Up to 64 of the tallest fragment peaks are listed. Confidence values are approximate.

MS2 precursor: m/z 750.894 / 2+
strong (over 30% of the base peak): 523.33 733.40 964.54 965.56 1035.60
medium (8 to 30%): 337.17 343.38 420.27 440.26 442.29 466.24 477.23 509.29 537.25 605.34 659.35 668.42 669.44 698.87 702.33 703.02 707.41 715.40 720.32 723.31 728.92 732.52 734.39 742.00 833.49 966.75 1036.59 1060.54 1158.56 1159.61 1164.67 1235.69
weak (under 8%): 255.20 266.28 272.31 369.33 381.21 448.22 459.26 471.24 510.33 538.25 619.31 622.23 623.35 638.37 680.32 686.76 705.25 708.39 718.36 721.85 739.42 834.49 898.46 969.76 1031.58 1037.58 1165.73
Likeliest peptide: PPAAEAPQAPVEAPR [firm]
PTMs: none; Calculated monoisotopic mass: 1499.7732 Da; Intensity explained: 50%; Bond coverage: 9 of 14; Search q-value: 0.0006; Taxon: Myxococcus xanthus; Order not fixed by the main ion series: P2-A3, P7-Q8, P10-E12, P14-R15
Annotated peaks:
y2 +PR	272.31
y6	668.42
y7 +A	739.42
y9 +PQ	964.54
y10 +A	1035.60
y11 +E	1164.67
y12 +A	1235.69
y14++ +PA	702.33
b3 +PPA	266.28
b4 +A	337.17
b5 +E	466.24
b6 +A	537.25
b9 +PQA	833.49
b12 +PVE	1158.56
y2-NH3	255.20
b5-H2O	448.22
a6	509.29
precursor-H2O++	742.00
b6 isotope	538.25
y6 isotope	669.44
b9 isotope	834.49
y9 isotope	965.56
y10 isotope	1036.59
y11 isotope	1165.73

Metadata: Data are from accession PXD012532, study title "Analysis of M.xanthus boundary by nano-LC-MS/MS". Sample source (organism): Myxococcus xanthus DK 1622. Experimental condition: strain: DK1622; material: colony cells from interaction zone; medium: CTT agar (1.5%); pairing: wild type with wild type (non-boundary); genotype: wild type. Protease used: trypsin. Note that the data were acquired on LTQ Orbitrap Velos with CID fragmentation. Expect fragment mass errors of up to 0.5 m/z.